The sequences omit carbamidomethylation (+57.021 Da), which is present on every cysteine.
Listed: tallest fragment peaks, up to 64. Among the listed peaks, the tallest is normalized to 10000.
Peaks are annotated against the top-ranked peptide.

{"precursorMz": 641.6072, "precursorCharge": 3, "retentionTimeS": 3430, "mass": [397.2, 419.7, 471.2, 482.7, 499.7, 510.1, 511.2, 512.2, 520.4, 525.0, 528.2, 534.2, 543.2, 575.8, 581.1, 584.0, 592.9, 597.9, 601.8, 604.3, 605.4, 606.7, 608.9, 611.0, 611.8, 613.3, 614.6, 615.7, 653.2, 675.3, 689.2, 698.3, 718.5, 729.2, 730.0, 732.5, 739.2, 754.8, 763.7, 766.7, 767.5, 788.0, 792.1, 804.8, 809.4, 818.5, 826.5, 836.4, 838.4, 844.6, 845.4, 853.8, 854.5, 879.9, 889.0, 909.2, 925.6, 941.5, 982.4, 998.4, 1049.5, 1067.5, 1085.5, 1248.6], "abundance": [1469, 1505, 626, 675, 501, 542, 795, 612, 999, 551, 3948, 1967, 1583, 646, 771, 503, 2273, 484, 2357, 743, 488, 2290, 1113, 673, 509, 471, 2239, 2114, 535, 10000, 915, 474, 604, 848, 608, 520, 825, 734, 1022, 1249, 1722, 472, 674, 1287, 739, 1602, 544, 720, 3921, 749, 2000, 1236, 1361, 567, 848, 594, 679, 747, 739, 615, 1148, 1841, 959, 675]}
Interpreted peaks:
- 397.2: y3
- 528.2: y4
- 675.3: y5
- 838.4: y6
- 419.7: y6²⁺
- 982.4: y8
- 592.9: y10²⁺
- 854.5: y15²⁺
- 739.2: b7
- 941.5: b9
- 471.2: b9²⁺
- 998.4: b10
- 499.7: b10²⁺
- 1085.5: b11
- 543.2: b11²⁺
- 1248.6: b12
- 698.3: b13²⁺
- 763.7: b14²⁺
- 889.0: b16²⁺
- 511.2: y4-NH3
- 482.7: y8-H2O²⁺
- 809.4: b8-NH3
- 534.2: b11-H2O²⁺
- 689.2: b13-H2O²⁺
- 754.8: b14-H2O²⁺
- 836.4: b15-H2O²⁺
- 879.9: b16-H2O²⁺
- 845.4: b15²⁺ or y15-H2O²⁺
Match: NTATVLDSDGSYFMYSK plus an aluminium ion in place of three protons (+23.958 Da), site not determined
Conf.: very likely, 90%
Measured neutral mass: 1921.800 Da

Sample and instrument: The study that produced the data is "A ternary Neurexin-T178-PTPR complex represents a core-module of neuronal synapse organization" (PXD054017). Species listed for the study: Mus musculus and Rattus norvegicus. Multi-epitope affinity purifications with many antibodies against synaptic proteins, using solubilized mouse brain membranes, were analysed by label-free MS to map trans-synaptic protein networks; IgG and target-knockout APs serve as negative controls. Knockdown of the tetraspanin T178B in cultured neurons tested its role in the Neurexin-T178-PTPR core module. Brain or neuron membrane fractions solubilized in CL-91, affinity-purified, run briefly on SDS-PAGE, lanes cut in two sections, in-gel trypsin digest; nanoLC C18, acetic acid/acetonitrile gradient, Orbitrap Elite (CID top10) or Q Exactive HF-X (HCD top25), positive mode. Sample details: material: brain membrane fraction; genotype: HA-CBLN1 knock-in; treatment: affinity purification with anti-HA-CBLN1; method: Orbitrap Elite, CID top10. Digestion was done with trypsin. Fragment tolerance: 0.5 m/z.